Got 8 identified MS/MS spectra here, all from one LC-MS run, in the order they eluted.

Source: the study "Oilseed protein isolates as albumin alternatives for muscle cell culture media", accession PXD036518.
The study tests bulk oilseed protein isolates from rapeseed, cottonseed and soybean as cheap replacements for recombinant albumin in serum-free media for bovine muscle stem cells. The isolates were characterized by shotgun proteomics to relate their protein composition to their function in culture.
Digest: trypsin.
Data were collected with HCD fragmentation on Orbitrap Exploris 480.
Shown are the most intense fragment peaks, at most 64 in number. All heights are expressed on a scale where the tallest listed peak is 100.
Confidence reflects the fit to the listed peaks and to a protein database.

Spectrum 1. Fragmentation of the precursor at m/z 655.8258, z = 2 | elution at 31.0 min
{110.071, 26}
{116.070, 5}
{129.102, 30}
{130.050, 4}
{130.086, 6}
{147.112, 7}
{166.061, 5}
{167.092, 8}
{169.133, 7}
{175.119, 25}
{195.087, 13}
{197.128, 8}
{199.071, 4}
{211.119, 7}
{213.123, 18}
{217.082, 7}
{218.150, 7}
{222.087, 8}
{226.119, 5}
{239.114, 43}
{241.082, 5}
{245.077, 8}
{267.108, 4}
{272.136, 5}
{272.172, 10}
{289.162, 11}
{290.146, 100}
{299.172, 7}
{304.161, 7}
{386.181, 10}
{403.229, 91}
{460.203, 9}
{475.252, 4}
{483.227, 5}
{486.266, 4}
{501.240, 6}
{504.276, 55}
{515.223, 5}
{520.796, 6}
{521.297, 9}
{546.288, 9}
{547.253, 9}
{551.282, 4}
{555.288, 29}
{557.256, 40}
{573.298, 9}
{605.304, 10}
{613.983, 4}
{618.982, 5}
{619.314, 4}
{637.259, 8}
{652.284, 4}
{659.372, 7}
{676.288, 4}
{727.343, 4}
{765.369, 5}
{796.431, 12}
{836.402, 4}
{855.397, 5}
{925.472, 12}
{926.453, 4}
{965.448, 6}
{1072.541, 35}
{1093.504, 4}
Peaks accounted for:
110.071	Imm-H
129.102	y1-H2O
130.086	y1-NH3
147.112	y1
211.119	a2
218.150	y2
239.114	b2
386.181	b3
475.252	y4
483.227	b8++
515.223	b4
546.288	y5
547.253	b9++
605.304	y10++
652.284	b5
659.372	y6
765.369	b6
796.431	y7
836.402	b7
925.472	y8
965.448	b8
1072.541	y9
1093.504	b9
Proposed sequence: THFEHLAEQAK (confident)
PTMs: none; Bonds covered: 10 of 10; Specificity: one end was not made by the enzyme

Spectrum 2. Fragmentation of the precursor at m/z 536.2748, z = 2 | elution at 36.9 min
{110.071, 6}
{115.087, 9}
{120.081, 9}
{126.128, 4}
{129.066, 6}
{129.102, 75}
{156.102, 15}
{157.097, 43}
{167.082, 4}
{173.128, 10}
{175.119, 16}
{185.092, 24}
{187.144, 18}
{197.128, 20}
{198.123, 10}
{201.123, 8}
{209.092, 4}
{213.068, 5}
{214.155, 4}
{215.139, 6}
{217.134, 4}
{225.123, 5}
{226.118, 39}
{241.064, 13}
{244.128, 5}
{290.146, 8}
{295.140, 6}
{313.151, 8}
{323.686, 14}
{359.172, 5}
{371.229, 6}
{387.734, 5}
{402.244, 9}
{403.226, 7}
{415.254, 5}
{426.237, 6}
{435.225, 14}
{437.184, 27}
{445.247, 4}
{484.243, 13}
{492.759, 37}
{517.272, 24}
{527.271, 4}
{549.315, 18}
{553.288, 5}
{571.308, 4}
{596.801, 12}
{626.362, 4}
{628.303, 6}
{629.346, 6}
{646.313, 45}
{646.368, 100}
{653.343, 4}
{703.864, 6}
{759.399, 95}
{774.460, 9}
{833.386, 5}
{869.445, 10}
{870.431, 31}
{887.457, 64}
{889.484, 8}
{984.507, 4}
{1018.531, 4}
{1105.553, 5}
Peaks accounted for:
157.097	a2
167.082	b2-H2O
185.092	b2
198.123	PQ-CO internal
226.118	PQ internal
290.146	y2
295.140	b3-H2O
313.151	b3
403.226	y3
426.237	b4
435.225	y7-H2O++
484.243	y8-NH3++
492.759	y8++
517.272	y4
527.271	precursor-H2O++
628.303	y5-H2O
646.313	y5
759.399	y6
869.445	y7-H2O
870.431	y7-NH3
887.457	y7
984.507	y8
Proposed sequence: SPQLENLRD (confident)
PTMs: none; Bonds covered: 7 of 8; Specificity: one end was not made by the enzyme

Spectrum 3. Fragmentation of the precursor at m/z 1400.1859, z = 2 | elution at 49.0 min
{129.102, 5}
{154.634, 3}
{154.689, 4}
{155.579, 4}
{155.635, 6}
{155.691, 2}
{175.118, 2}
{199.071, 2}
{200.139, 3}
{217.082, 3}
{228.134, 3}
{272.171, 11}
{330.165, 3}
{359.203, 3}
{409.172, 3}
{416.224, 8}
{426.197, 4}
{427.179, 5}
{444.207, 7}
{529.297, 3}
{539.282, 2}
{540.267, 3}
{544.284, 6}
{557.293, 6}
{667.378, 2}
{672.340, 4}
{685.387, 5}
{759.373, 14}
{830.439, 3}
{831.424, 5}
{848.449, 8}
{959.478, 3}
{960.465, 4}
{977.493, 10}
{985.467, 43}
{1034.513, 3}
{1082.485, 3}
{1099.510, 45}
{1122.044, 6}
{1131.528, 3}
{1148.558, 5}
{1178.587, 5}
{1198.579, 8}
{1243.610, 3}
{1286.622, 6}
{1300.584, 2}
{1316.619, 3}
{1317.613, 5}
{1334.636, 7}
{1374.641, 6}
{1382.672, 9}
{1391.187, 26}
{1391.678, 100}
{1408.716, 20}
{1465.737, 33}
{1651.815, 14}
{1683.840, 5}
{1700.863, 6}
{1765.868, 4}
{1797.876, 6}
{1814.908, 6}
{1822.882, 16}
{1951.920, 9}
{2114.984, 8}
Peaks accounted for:
175.118	y1
199.071	SE-H2O internal
200.139	a2
217.082	SE internal
228.134	b2
272.171	y2
330.165	SEL internal
359.203	y3
416.224	y4
426.197	b4-H2O
427.179	b4-NH3
444.207	b4
529.297	a5
539.282	b5-H2O
540.267	b5-NH3
544.284	y5
557.293	b5
667.378	b6-H2O
672.340	y6
685.387	b6
759.373	y7
830.439	b7-H2O
831.424	b7-NH3
848.449	b7
959.478	b8-H2O
960.465	b8-NH3
977.493	b8
985.467	y9
1034.513	b9
1082.485	y10-NH3
1099.510	y10
1122.044	y20++
1131.528	b10-NH3
1148.558	b10
1178.587	y21++
1198.579	y11
1286.622	y23++
1316.619	b11-H2O
1317.613	b11-NH3
1334.636	b11
1374.641	b12-NH3
1391.187	precursor-H2O++
1408.716	y13
1465.737	y14
1651.815	y15
1683.840	b15-NH3
1700.863	b15
1765.868	y16
1797.876	b16-NH3
1814.908	b16
1822.882	y17
1951.920	y18
2114.984	y19
Proposed sequence: QVSELKYEGNWGPLVNPESQQGSPR (confident)
PTMs: none; Bonds covered: 20 of 24; Organism: Glycine max; Specificity: one end was not made by the enzyme

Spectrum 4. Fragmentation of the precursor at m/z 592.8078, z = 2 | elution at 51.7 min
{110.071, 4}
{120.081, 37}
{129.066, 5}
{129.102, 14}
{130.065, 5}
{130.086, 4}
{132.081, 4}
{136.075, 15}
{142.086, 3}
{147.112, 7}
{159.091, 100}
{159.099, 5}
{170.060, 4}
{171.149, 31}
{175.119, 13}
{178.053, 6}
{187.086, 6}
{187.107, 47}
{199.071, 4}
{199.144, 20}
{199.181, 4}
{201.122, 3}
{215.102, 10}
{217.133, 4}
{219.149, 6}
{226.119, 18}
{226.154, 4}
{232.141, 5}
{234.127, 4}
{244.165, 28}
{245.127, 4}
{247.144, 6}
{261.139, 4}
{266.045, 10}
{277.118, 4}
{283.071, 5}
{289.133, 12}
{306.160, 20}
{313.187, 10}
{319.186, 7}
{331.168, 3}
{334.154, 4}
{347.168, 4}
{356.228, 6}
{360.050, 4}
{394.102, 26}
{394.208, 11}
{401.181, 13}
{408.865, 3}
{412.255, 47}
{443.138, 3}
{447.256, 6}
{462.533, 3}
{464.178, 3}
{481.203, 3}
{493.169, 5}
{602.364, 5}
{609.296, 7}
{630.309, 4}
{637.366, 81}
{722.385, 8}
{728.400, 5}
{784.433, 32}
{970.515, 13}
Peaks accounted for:
120.081	Imm-F
129.102	y1-H2O
130.086	y1-NH3
147.112	y1
159.091	Imm-W
187.107	a2
215.102	b2
217.133	FP-CO internal
226.119	PQ internal
226.154	y2-H2O
244.165	y2
245.127	FP internal
306.160	WF-CO internal
319.186	y6++
334.154	WF internal
394.208	PQPA internal
401.181	b3
412.255	y4
637.366	y6
784.433	y7
970.515	y8
Proposed sequence: DVWFPQPAPK (confident)
PTMs: none; Bonds covered: 6 of 9; Specificity: one end was not made by the enzyme

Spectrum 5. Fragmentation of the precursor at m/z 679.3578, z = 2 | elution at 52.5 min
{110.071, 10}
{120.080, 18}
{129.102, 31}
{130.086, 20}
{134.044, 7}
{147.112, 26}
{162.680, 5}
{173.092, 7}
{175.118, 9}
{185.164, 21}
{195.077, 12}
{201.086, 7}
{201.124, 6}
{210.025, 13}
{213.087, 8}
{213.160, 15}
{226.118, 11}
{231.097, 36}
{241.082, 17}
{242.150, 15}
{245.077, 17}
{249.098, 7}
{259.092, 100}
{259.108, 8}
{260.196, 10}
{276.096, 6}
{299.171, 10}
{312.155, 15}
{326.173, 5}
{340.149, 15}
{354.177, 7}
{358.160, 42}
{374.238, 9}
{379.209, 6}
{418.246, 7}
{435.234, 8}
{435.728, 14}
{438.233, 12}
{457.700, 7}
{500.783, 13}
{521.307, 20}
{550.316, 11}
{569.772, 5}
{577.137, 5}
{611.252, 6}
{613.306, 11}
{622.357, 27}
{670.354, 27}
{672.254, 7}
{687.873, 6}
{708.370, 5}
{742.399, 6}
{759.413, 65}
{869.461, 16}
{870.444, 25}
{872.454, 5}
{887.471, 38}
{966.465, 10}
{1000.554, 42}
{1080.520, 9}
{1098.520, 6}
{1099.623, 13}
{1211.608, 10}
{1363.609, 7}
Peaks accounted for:
110.071	Imm-H
120.080	Imm-F
129.102	y1-H2O
130.086	y1-NH3
147.112	y1
185.164	VI-CO internal
213.160	VI internal
231.097	a2
241.082	b2-H2O
242.150	IQ internal
259.092	b2
260.196	y2
340.149	b3-H2O
358.160	b3
374.238	y3
379.209	IQH internal
435.234	y7-H2O++
435.728	y7-NH3++
500.783	y8++
521.307	y4
550.316	y9++
622.357	y5
670.354	precursor-H2O++
759.413	y6
869.461	y7-H2O
870.444	y7-NH3
887.471	y7
966.465	b8-H2O
1000.554	y8
1098.520	b9
1099.623	y9
1211.608	b10
Proposed sequence: EEVIQHTFNLK (confident)
PTMs: none; Bonds covered: 9 of 10; Specificity: one end was not made by the enzyme

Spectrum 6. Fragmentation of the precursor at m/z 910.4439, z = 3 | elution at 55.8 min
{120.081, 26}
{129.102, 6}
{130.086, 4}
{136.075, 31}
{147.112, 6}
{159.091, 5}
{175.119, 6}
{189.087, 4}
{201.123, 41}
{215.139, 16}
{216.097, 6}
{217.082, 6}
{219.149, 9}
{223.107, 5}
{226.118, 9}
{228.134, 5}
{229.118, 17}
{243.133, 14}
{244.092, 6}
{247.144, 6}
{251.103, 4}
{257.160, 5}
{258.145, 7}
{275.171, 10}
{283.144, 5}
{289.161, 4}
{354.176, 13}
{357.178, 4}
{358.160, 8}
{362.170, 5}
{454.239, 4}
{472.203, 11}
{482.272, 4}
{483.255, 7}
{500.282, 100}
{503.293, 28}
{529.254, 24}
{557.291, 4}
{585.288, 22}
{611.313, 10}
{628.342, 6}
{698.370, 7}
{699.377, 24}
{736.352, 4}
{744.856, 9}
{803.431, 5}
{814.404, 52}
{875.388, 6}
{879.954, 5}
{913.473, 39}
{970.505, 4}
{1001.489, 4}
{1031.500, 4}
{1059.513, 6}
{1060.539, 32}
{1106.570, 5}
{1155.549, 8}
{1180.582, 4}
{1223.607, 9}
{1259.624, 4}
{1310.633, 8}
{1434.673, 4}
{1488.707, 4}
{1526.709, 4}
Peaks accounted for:
120.081	Imm-F
129.102	y1-H2O
130.086	y1-NH3
136.075	Imm-Y
147.112	y1
189.087	SE-CO internal
201.123	a2
215.139	IE-CO internal
216.097	SQ internal
217.082	SE internal
219.149	FV-CO internal
223.107	SY-CO internal
226.118	QP internal
228.134	NL internal
229.118	b2
243.133	IE internal
244.092	EN internal
247.144	FV internal
251.103	SY internal
257.160	y2-H2O
258.145	y2-NH3
275.171	y2
354.176	QPQ internal
357.178	IEN internal
358.160	b3
362.170	FVD internal
472.203	b4
482.272	y4-H2O
483.255	y4-NH3
500.282	y4
557.291	a5
585.288	b5
611.313	y5-NH3
628.342	y5
698.370	b6
699.377	y6
744.856	b12-H2O++
814.404	y7
913.473	y8
970.505	b7-H2O
1060.539	y9
1223.607	y10
1310.633	y11
1488.707	b12-H2O
1526.709	y13
Proposed sequence: DIENLIK(+162.05)SQSESYFVDAQPQQK (fairly confident)
PTMs: a hexose on K7; Bonds covered: 16 of 21

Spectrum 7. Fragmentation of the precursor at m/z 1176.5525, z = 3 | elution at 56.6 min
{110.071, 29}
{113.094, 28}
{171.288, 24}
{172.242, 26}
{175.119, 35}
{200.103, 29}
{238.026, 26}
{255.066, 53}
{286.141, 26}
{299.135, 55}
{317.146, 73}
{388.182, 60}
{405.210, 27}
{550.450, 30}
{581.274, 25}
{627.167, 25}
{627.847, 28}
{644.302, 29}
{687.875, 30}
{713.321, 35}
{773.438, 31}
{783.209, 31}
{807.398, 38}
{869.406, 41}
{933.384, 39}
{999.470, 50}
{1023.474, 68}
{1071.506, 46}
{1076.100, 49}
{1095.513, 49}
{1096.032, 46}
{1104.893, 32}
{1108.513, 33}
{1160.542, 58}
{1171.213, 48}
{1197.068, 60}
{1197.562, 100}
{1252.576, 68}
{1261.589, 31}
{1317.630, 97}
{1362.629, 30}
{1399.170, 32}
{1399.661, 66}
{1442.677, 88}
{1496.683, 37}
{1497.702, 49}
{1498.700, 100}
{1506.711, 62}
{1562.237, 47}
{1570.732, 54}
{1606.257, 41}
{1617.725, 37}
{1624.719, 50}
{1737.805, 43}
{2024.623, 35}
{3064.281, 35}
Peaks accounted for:
110.071	Imm-H
175.119	y1
200.103	QA internal
299.135	b3-H2O
317.146	b3
388.182	b4
405.210	YLQ internal
644.302	b6
713.321	b7-H2O
807.398	y6
869.406	y14++
1023.474	y8
1160.542	y9
1197.068	y20++
1197.562	y20++ M+1
1252.576	y21-NH3++
1317.630	y22++
1399.170	y23++
1399.661	y23++ M+1
1442.677	y24++
1497.702	y25-H2O++
1506.711	y25++
1562.237	y26-NH3++
1570.732	y26++
1606.257	y27++
1624.719	y13
1737.805	y14
Proposed sequence: STQAQQSYLQGFSHNILETSFHSEFEEINR (fairly confident)
PTMs: none; Bonds covered: 13 of 29; Specificity: one end was not made by the enzyme

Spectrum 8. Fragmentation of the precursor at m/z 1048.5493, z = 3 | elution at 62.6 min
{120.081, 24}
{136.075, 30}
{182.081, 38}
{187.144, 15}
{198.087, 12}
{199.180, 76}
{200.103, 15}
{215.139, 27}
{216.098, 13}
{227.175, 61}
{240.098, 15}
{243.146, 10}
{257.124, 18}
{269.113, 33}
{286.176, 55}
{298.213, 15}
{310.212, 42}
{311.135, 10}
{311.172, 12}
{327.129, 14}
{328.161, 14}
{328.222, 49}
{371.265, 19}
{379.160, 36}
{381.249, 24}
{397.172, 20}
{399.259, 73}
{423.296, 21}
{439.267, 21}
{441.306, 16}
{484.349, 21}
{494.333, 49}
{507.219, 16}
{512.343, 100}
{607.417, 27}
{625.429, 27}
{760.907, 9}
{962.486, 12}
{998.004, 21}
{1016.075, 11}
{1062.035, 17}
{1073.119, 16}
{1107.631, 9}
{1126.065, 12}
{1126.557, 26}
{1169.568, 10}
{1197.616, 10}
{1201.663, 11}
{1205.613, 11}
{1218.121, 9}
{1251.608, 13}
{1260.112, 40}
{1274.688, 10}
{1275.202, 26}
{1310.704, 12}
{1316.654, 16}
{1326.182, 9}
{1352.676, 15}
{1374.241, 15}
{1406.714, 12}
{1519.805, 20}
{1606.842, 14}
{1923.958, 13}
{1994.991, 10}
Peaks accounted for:
120.081	Imm-F
136.075	Imm-Y
182.081	y1
187.144	IT-CO internal
198.087	QS-H2O internal
199.180	a2
200.103	AQ internal
215.139	IT internal
216.098	QS internal
227.175	b2
243.146	NK internal
257.124	QQ internal
269.113	y2
286.176	TLA internal
298.213	LAI internal
310.212	b3-H2O
311.172	PVN internal
328.161	AQQ internal
328.222	b3
379.160	y3-H2O
381.249	AIPV internal
397.172	y3
399.259	ITLA internal
423.296	b4-H2O
439.267	PVNK internal
441.306	b4
484.349	a5
494.333	b5-H2O
507.219	y4-H2O
512.343	b5
607.417	b6-H2O
625.429	b6
1016.075	b18++
1201.663	b22-NH3++
1251.608	y22-NH3++
1260.112	y22++
1274.688	b23++
1316.654	y23++
1374.241	b25++
Proposed sequence: LITLAIPVNKPGRFESFFLSSTEAQQSY (fairly confident)
PTMs: none; Bonds covered: 10 of 27; Specificity: one end was not made by the enzyme